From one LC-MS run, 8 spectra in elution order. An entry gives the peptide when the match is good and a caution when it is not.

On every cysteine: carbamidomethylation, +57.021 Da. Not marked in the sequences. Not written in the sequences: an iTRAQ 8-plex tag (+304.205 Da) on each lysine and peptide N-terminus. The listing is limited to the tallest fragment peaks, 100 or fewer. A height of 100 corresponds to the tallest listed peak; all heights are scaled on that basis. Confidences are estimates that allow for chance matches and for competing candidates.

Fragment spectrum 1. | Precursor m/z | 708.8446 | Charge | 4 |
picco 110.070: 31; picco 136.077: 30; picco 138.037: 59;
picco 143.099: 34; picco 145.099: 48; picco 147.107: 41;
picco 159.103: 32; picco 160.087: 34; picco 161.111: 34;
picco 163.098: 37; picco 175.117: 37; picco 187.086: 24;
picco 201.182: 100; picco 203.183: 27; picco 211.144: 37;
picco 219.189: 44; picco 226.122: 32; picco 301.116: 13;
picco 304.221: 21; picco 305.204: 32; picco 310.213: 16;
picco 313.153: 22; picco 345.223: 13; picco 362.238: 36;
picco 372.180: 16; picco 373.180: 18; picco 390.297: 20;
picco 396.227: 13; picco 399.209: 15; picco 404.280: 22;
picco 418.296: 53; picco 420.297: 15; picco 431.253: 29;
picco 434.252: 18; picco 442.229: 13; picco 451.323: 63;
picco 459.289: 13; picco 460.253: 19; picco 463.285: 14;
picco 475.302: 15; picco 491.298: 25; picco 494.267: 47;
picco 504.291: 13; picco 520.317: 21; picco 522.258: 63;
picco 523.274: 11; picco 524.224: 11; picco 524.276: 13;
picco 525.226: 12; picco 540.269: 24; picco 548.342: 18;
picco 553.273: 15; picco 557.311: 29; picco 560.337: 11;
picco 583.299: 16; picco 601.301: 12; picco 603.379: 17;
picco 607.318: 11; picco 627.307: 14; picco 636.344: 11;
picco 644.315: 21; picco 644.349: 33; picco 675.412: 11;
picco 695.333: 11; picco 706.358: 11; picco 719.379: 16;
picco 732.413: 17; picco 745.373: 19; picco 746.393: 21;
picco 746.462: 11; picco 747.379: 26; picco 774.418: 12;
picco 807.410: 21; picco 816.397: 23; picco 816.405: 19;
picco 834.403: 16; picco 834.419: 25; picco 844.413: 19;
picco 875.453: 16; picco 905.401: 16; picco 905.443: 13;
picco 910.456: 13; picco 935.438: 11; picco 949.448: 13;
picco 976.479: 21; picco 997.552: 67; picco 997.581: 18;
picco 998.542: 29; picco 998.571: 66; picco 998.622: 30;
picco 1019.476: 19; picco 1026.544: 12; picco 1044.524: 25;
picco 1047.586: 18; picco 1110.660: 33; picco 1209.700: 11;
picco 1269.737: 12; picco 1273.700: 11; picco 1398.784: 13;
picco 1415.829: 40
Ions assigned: y_1 +R = 175.117 | y_3 +AV = 345.223 | y_4 +D = 460.253 | y_5 +P = 557.311 | y_7 +TS = 745.373 | y_8 +C = 905.401 | y_9 +N = 1019.476 | b_1 +G = 362.238 | b_2 +C = 522.258 | b_4 +PQ = 747.379 | b_5 +S = 834.403 | b_7 +PL = 1044.524 | y_5-NH3 = 540.269 | y_6-NH3 = 627.307 | b_3-H2O = 601.301 | b_5-H2O = 816.397 | b_7-H2O = 1026.544 | a_2 = 494.267 | a_4 = 719.379
ID: GCPQSPLVIEGNEQNCTSPDAVR
Confidence in the match: 99%

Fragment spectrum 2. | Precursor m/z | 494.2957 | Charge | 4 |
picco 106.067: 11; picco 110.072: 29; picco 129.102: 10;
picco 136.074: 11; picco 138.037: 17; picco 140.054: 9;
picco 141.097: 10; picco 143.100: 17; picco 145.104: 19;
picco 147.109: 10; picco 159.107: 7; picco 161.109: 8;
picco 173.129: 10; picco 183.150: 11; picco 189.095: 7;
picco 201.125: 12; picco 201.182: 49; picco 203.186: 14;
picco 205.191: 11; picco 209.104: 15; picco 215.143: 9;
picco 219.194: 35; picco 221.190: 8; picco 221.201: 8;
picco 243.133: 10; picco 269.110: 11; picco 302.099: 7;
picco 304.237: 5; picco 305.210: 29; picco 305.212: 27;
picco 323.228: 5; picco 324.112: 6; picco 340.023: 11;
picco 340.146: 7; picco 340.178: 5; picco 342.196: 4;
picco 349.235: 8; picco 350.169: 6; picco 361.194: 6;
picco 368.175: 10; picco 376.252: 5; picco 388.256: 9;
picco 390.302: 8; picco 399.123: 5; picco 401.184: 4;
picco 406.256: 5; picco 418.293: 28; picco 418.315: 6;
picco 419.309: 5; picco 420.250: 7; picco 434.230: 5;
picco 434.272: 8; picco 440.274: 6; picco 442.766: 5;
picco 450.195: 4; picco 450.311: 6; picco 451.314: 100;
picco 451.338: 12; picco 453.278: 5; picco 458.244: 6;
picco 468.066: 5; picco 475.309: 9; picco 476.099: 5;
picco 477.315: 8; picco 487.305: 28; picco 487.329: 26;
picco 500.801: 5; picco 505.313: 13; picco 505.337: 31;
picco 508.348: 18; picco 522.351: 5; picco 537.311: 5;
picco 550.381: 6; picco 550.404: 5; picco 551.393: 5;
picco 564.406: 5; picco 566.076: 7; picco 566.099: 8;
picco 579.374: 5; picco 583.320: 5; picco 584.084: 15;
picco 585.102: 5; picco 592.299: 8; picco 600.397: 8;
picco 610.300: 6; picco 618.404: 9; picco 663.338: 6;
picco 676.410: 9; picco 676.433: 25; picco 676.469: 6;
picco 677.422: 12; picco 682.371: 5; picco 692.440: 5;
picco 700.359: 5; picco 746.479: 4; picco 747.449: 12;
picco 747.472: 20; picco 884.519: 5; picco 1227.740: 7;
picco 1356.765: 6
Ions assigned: y_1 +K = 451.314 | y_2 +G = 508.348 | y_3 +A = 579.374 | y_4 +P = 676.433 | y_5 +A = 747.472 | y_6 +H = 884.519 | y_6^2 = 442.766 | y_9 +IVM = 1227.740 | y_10 +E = 1356.765 | b_1 +L = 418.293 | b_2 +S = 505.337 | b_3 +I = 618.404 | b_4 +E = 747.449 | b_3-H2O = 600.397 | a_1 = 390.302 | int. MHA = 340.146 | int. VMH = 368.175 | Imm-H = 110.072 | intact tag = 305.212
ID: LSIEIVMHAPAGK
Confidence in the match: 99%

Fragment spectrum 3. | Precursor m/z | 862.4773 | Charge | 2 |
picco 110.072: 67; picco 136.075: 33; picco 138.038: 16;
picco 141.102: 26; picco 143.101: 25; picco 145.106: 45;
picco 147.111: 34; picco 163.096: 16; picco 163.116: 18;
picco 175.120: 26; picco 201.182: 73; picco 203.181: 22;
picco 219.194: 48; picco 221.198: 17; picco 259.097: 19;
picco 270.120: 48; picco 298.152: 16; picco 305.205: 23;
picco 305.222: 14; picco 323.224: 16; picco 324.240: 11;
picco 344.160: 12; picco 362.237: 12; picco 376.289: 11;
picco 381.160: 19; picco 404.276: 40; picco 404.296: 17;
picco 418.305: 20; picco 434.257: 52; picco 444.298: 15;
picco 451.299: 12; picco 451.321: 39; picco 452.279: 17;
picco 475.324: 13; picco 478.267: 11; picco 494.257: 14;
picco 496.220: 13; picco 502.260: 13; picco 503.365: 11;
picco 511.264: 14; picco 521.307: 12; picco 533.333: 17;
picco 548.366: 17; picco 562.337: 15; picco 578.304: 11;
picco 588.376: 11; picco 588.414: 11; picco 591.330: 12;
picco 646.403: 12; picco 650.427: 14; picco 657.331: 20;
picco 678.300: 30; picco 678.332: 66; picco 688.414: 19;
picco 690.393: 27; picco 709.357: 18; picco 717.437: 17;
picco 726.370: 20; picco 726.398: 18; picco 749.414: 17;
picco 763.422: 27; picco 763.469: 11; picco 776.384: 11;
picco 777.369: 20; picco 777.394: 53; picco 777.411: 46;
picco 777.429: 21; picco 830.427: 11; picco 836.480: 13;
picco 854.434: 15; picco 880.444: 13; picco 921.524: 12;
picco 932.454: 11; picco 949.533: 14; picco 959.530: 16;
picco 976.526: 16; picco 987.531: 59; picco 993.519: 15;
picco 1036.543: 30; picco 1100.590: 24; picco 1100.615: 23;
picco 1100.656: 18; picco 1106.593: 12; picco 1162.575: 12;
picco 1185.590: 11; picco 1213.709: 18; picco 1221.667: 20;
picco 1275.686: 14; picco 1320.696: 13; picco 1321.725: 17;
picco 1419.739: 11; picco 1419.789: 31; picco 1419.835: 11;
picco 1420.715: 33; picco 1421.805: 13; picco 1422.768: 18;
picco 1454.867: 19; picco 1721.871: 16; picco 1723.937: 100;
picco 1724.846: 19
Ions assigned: y_1 +R = 175.120 | y_9 = 1036.543 | y_12 +VGQ = 1320.696 | b_1 +V = 404.276 | b_9 = 1221.667 | b_11 +SL = 1421.805 | a_1 = 376.289
ID: VVGQSADLFSLQR
Confidence in the match: 45%
Other contenders: another sequence or form - 55%

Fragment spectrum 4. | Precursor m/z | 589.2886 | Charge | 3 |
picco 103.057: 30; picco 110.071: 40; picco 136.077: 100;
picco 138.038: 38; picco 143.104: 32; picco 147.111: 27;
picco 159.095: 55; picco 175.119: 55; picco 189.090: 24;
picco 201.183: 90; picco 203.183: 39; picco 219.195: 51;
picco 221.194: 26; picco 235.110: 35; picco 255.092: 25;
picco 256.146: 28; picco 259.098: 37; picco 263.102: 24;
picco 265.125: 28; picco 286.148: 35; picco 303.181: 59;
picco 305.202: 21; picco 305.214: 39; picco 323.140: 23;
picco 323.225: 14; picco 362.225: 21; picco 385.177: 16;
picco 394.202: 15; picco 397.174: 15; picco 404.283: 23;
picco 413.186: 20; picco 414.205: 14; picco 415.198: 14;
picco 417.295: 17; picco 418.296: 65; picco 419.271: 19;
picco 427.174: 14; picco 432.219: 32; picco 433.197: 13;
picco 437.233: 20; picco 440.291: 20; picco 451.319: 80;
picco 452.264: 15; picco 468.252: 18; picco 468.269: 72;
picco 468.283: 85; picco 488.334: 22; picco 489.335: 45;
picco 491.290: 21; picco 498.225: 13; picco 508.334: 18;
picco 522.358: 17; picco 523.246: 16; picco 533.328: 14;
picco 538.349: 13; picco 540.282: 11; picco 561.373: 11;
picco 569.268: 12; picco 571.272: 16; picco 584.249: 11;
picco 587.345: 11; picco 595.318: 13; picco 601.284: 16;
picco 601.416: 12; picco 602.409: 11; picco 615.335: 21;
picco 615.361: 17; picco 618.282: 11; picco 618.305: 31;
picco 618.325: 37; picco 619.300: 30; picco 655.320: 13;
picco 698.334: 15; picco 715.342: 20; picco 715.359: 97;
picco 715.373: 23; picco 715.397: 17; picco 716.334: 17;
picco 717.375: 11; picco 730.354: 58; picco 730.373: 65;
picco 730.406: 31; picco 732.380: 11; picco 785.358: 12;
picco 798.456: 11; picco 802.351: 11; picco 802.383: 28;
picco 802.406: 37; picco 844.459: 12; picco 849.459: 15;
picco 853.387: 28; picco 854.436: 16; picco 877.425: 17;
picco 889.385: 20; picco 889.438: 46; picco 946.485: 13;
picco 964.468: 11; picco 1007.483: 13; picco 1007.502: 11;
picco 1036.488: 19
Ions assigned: y_1 +R = 175.119 | y_2 +Q = 303.181 | y_3 +E = 432.219 | y_4 +W = 618.305 | y_5 +P = 715.359 | y_6 +S = 802.383 | y_8 +FS = 1036.488 | b_1 +Y = 468.269 | b_2 +F = 615.335 | b_3 +D = 730.373 | b_4 +F = 877.425 | b_5 +S = 964.468 | y_2-NH3 = 286.148 | y_3-H2O = 414.205 | y_3-NH3 = 415.198 | y_4-NH3 = 601.284 | y_5-NH3 = 698.334 | y_6-NH3 = 785.358 | a_2 = 587.345 | Imm-Y = 136.077 | intact tag = 305.214
ID: YFDFSSPWEQR
Confidence in the match: 99%

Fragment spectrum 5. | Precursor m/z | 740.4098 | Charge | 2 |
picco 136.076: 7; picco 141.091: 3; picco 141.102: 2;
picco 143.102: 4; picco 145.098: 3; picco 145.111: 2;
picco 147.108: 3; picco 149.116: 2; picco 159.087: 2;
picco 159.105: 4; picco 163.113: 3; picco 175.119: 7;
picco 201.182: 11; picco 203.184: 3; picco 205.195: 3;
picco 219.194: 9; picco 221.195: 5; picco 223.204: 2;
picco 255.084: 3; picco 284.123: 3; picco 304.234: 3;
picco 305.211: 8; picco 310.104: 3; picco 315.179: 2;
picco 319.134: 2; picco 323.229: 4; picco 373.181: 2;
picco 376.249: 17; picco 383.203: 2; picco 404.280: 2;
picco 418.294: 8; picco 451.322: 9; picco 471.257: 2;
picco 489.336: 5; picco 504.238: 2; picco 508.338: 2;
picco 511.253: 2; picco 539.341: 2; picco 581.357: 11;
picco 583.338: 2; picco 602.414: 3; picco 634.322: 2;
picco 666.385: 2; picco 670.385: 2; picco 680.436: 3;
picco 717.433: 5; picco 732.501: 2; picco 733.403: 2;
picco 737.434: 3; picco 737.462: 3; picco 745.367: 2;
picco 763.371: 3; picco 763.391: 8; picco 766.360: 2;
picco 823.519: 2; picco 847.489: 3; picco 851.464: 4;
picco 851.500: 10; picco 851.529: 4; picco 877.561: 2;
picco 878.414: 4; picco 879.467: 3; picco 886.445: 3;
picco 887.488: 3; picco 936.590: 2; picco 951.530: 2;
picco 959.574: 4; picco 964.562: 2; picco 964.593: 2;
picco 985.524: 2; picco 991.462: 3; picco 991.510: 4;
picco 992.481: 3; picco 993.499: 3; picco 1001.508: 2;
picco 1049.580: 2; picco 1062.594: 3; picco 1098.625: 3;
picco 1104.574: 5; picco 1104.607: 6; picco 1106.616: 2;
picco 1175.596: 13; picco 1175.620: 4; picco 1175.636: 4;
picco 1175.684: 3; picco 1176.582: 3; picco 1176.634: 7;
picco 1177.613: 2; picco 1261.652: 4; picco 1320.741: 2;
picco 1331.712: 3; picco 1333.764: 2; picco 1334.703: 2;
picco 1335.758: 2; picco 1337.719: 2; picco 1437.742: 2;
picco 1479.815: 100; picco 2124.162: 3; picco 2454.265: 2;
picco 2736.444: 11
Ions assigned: y_1 +R = 175.119 | y_6 = 634.322 | y_7 +E = 763.371 | y_8 +D = 878.414 | y_10 +LL = 1104.574 | b_1 +A = 376.249 | b_2 +L = 489.336 | b_3 +L = 602.414 | b_4 +D = 717.433 | b_6 +EL = 959.574 | y_3-H2O = 315.179 | y_4-NH3 = 373.181 | y_7-H2O = 745.367 | prec = 1479.815 | intact tag = 305.211
ID: ALLDELMGSAR
Confidence in the match: 90%

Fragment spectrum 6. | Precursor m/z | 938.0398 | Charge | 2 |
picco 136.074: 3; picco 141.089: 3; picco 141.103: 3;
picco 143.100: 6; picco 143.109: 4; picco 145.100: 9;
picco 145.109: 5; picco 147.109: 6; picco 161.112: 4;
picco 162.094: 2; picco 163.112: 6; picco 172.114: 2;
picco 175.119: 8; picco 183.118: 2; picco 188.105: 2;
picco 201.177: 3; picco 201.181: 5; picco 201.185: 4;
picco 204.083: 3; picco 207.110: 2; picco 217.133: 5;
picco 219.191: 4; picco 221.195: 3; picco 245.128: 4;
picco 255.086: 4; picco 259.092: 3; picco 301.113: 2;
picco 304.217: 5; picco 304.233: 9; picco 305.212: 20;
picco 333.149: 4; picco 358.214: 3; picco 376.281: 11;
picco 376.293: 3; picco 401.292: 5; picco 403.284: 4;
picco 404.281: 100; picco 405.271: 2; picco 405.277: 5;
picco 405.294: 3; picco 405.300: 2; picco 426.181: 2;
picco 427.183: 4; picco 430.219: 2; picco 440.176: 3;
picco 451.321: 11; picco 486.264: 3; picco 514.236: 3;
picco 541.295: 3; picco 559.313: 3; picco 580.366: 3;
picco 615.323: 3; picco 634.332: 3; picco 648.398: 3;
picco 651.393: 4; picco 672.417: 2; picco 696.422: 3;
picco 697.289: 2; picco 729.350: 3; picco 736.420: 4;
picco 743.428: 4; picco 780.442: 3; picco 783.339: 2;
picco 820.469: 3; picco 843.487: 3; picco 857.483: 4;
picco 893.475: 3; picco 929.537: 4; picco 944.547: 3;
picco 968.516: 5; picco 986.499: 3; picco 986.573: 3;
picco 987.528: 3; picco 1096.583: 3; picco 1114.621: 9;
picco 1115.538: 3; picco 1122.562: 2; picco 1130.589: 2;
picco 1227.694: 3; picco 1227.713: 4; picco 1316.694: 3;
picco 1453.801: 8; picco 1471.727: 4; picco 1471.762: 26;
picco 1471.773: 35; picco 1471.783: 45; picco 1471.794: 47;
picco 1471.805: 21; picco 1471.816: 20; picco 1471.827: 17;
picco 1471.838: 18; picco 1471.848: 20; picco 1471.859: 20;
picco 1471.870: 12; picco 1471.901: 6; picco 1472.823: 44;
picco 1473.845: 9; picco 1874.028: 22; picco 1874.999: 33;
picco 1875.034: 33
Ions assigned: y_1 +R = 175.119 | y_3 +LL = 401.292 | y_6 +AAE = 672.417 | y_7 +A = 743.428 | y_8 +N = 857.483 | y_11 +IQE = 1227.694 | y_13 +PF = 1471.794 | b_1 +V = 404.281 | b_3 +PF = 648.398 | y_9-H2O = 968.516 | y_10-H2O = 1096.583 | y_13-H2O = 1453.801 | b_7-H2O = 1114.621 | a_1 = 376.281 | prec-NH3^2 = 929.537 | int. PFI = 358.214 | intact tag = 305.212
ID: VPFIQENAAAELLR
Confidence in the match: 99%

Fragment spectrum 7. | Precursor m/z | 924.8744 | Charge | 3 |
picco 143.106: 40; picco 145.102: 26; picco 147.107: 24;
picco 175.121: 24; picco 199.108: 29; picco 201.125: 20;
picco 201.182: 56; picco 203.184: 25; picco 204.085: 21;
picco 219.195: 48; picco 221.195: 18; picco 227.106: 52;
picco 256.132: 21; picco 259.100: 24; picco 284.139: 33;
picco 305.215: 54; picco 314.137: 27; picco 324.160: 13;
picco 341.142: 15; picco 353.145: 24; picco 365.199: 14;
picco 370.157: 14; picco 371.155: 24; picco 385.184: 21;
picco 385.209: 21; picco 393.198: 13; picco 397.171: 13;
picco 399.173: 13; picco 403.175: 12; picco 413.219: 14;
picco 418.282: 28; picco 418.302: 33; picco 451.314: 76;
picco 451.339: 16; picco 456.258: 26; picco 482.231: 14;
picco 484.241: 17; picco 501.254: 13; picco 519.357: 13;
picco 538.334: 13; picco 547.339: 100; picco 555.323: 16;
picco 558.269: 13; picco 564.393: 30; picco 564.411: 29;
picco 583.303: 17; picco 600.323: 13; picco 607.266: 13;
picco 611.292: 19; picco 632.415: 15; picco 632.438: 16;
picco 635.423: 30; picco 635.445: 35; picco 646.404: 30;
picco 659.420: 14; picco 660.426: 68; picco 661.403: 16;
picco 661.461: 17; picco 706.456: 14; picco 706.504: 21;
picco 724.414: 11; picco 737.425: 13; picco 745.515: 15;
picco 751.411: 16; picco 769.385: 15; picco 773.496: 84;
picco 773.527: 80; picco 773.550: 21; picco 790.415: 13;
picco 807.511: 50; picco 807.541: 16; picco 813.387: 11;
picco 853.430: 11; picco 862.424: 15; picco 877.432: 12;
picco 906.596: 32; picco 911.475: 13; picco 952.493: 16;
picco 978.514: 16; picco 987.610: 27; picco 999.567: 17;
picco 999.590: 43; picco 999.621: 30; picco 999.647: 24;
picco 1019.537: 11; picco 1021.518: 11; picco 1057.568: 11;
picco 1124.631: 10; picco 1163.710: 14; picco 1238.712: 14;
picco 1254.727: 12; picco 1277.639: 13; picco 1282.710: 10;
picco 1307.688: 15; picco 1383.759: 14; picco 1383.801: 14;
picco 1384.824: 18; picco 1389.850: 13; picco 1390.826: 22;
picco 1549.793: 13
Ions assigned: y_1 +K = 451.314 | y_2 +L = 564.411 | y_3 +A = 635.445 | y_5 +TA = 807.511 | y_6 +V = 906.596 | y_9 +SGL = 1163.710 | y_11 +PE = 1389.850 | b_1 +I = 418.302 | b_2 +E = 547.339 | b_3 +L = 660.426 | b_4 +L = 773.496 | b_6 +PE = 999.590 | b_8 +PW = 1282.710 | b_9 +T = 1383.801 | y_12-NH3^2 = 737.425 | a_3 = 632.438 | a_4 = 745.515 | int. PES = 314.137 | int. PESG = 371.155 | int. PESGL = 484.241 | intact tag = 305.215
ID: IELLPEPWTPESGLVTAALK
Confidence in the match: 99%

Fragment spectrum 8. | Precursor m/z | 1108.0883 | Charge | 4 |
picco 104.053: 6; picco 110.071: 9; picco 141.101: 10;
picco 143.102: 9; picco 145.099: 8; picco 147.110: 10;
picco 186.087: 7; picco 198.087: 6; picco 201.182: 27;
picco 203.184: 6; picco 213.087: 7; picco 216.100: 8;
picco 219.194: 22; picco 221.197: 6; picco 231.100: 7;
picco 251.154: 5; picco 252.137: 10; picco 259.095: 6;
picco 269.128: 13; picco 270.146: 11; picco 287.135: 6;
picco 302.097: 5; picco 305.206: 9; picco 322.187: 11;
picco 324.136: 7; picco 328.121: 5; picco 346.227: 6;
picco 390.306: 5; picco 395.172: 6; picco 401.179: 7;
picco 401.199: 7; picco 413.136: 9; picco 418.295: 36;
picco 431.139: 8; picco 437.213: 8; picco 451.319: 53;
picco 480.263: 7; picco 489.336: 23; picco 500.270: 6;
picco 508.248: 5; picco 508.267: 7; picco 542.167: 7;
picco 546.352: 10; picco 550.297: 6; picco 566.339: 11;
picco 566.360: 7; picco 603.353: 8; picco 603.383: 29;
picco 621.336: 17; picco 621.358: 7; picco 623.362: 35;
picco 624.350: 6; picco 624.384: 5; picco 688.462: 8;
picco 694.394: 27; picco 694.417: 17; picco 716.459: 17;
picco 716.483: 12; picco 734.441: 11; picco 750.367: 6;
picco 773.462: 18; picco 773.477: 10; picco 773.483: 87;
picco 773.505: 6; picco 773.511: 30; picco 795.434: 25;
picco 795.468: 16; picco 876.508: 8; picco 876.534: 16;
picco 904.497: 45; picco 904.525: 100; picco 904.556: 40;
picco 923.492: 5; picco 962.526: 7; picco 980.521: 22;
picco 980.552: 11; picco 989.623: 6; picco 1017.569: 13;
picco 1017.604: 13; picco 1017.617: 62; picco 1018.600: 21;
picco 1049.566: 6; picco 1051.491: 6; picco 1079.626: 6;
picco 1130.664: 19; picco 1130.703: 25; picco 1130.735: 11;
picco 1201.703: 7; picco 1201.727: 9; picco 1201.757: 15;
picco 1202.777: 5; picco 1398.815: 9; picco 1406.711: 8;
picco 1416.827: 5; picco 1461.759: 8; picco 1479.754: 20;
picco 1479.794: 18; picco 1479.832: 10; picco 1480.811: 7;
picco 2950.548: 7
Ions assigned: y_1 +K = 451.319 | y_2 +D = 566.339 | y_3 +G = 623.362 | y_4 +A = 694.394 | y_6 +QT = 923.492 | y_7 +G = 980.521 | y_12 = 1479.794 | b_1 +L = 418.295 | b_2 +A = 489.336 | b_3 +G = 546.352 | b_4 +G = 603.383 | b_5 +L = 716.459 | b_6 +G = 773.483 | b_7 +M = 904.525 | b_8 +I = 1017.604 | b_9 +L = 1130.703 | b_10 +A = 1201.727 | b_12 +NT = 1416.827 | b_26 = 2950.548 | y_7-H2O = 962.526 | y_12-H2O = 1461.759 | b_12-H2O = 1398.815 | a_1 = 390.306 | a_5 = 688.462 | int. AN = 186.087 | int. PAT-H2O = 252.137 | int. EE = 259.095 | int. PAT = 270.146 | int. ANT = 287.135 | int. AHL = 322.187 | int. DAHL = 437.213 | Imm-M = 104.053 | Imm-H = 110.071
ID: LAGGLGMILANTEENGEELLADAHLLPATMVGQTAGDK
Confidence in the match: 45%
Other contenders: LAGGLGMILANTEENGEELLADAHLIPATMVGQTAGDK - 45%
I/L variants: identical fragment masses.

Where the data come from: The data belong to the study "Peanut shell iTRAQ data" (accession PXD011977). The material is from Arachis hypogaea. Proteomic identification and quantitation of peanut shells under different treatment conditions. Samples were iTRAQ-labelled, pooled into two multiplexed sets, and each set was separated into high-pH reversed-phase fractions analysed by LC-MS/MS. Proteolysis: trypsin. The peptides were measured on TripleTOF 5600.